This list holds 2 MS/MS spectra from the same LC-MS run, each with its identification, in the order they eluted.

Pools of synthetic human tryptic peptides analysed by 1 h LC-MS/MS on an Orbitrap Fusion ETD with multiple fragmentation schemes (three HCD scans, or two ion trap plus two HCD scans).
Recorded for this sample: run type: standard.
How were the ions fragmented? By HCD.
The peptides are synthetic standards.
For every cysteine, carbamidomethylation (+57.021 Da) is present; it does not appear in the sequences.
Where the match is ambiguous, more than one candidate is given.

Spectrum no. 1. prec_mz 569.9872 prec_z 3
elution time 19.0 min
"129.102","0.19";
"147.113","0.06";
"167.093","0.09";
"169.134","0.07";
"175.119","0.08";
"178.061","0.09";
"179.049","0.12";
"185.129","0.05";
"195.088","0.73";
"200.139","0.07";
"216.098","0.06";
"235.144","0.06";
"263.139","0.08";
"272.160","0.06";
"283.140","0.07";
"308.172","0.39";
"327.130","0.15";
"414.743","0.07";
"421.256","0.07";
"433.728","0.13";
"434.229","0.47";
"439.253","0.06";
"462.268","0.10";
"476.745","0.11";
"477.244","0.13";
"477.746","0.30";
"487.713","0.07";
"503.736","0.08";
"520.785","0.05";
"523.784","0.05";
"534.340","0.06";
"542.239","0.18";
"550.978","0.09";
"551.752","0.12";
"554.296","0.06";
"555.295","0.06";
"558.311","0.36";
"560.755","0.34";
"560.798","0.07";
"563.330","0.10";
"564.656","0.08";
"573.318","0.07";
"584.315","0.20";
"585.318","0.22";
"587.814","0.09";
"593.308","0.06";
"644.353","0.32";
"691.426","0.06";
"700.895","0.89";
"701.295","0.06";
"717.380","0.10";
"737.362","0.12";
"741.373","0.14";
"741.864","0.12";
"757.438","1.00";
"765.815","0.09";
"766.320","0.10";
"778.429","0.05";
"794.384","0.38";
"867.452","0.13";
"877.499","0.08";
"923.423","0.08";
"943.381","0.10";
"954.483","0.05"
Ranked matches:
1. GHIILQSMHKYKPR [secure, 99%]
Theoretical neutral mass: 1706.9403 Da | Order not fixed by the main ion series: S7-M8, Y11-P13
Fragment annotation: [(167.09, "a2"), (175.12, "y1"), (195.09, "b2"), (216.10, "internal QS"), (308.17, "b3"), (414.74, "y6++"), (421.26, "b4"), (523.78, "y8++"), (534.34, "b5"), (550.98, "y13+++"), (563.33, "y4"), (573.32, "b10++"), (587.81, "y9++"), (644.35, "y10++"), (691.43, "y5"), (700.90, "y11++"), (757.44, "y12++")]

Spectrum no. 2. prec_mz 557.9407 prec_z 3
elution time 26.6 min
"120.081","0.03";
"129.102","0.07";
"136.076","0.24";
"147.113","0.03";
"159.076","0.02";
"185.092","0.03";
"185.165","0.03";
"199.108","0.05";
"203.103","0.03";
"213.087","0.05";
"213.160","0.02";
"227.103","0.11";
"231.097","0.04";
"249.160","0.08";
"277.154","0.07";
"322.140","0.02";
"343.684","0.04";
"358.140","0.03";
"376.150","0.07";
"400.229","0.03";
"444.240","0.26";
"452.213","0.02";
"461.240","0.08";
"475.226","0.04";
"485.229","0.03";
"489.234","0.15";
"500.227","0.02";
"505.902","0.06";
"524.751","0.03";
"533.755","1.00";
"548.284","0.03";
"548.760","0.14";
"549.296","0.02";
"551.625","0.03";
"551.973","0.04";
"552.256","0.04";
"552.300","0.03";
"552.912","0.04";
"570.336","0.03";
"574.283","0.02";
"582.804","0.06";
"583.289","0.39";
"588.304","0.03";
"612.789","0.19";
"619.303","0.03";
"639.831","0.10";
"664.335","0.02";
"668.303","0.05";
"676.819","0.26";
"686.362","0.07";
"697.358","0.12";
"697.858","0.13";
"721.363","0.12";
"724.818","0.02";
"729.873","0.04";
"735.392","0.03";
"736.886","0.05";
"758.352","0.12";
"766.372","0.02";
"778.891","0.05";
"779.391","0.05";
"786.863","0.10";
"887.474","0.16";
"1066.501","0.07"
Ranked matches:
1. ETYLVPSSCKSICK [probable, 90%]
Theoretical neutral mass: 1670.8008 Da | Order not fixed by the main ion series: E1-T2, L4-V5, S7-C13
Fragment annotation: [(129.10, "y1-H2O"), (136.08, "Y immonium"), (147.11, "y1"), (185.09, "internal PS"), (185.17, "internal LV-CO"), (203.10, "a2"), (213.09, "b2-H2O"), (213.16, "internal LV"), (231.10, "b2"), (249.16, "internal YL-CO"), (277.15, "internal YL"), (376.15, "b3-H2O"), (485.23, "y8++"), (489.23, "b4-H2O"), (524.75, "y9-H2O++"), (533.76, "y9++"), (588.30, "b5-H2O"), (639.83, "y11++"), (721.36, "y12++"), (1066.50, "y9")]